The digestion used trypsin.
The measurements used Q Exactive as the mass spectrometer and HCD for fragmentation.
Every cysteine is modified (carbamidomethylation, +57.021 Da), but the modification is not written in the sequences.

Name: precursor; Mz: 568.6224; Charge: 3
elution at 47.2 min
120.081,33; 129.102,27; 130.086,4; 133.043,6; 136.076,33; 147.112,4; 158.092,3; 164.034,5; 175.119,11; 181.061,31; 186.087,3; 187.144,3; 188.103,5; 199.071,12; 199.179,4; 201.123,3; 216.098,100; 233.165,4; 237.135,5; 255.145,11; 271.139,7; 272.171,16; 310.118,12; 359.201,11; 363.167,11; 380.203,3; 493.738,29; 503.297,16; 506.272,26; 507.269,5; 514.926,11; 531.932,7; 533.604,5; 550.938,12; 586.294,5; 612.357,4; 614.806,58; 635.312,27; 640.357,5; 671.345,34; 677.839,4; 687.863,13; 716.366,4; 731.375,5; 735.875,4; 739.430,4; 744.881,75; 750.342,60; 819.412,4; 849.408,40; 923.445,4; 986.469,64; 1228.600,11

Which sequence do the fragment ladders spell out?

Precursor m/z = 568.6224, charge = 3+, neutral mass = 1702.845 Da.

y series | from C-terminus | start H2O + H+ (19.018):
y1 175.119: +156.101 = R
y2 272.171: +97.052 = P
y3 359.201: +87.030 = S
y4 506.272: +147.071 = F
y5 635.312: +129.040 = E
y6 750.342: +115.030 = D
y7 849.408: +99.066 = V
y8 986.469: +137.061 = H
y? 1228.600: +242.131 = a gap that may be E + L/I, or K + N (this step gives no order)
From the last y ion to the whole peptide (MH+): 475.25 = a stretch that the mass alone does not identify

Here is the b series, read from the N-terminus and starting from a proton (1.007):
b2 216.098: +215.091 = a gap that may be N + T, or Q + S (this step gives no order)
b3 363.167: +147.069 = F

Between the cleavages of b 363.167 and y 1228.600, by the precursor mass: 113.09 = L/I

These singly charged ions give only part of the sequence: [gap 215.091]FL[gap 242.131]HVDEFSPR. Each L may be isoleucine.

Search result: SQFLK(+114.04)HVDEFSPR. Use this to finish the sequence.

215.091 Da is SQ, whose residues add up to 215.091.
242.131 Da is K(+114.04), whose residues add up to 242.138.
Peptide mass: 1702.843 Da (calculated).

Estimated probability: 99%
Fragment assignments: y1 at 175.119 | y2 at 272.171 | y3 at 359.201 | y4 at 506.272 | y5 at 635.312 | y6 at 750.342 | y7 at 849.408 | y8 at 986.469 | y8^2+ at 493.738 | y9 at 1228.600 | y9^2+ at 614.806 | y10^2+ at 671.345 | y11^2+ at 744.881 | b2 at 216.098 | b3 at 363.167 | y1-NH3 at 158.092 | y2-NH3 at 255.145 | y11-H2O^2+ at 735.875 | b2-NH3 at 199.071 | a2 at 188.103 | int HV at 237.135 | int K(+114.04)H at 380.203 | int FLK(+114.04) at 503.297 | int FLK(+114.04)H at 640.357 | imm(F) at 120.081